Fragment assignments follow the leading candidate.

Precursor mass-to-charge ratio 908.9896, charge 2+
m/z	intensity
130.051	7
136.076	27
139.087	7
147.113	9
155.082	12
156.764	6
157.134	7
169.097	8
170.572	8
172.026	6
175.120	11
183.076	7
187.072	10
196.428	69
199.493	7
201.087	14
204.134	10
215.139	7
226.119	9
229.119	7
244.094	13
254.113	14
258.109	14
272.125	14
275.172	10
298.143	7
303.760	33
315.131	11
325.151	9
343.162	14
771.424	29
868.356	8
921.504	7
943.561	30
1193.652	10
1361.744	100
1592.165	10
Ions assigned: y1 175.120 | y9 943.561 | y11 1193.652 | y13 1361.744 | b2 201.087 | b3 272.125 | b4 343.162 | b2-18 183.076 | b3-18 254.113 | b4-18 325.151 | internal PA 169.097 | imm. Y 136.076
Peptide: EAAALPASYGTAILALER
How sure: fairly high, 90%
Elemental formula: C81H133N21O26
Theoretical neutral mass: 1815.9731 Da
Precursor error: -4.6 ppm
Cleavages seen: 7 of 17
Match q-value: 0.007
Measured neutral mass: 1815.965 Da

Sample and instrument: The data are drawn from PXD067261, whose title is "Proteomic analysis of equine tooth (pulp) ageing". Species: Equus caballus. Protease used: trypsin. Instrument of acquisition: Q Exactive HF.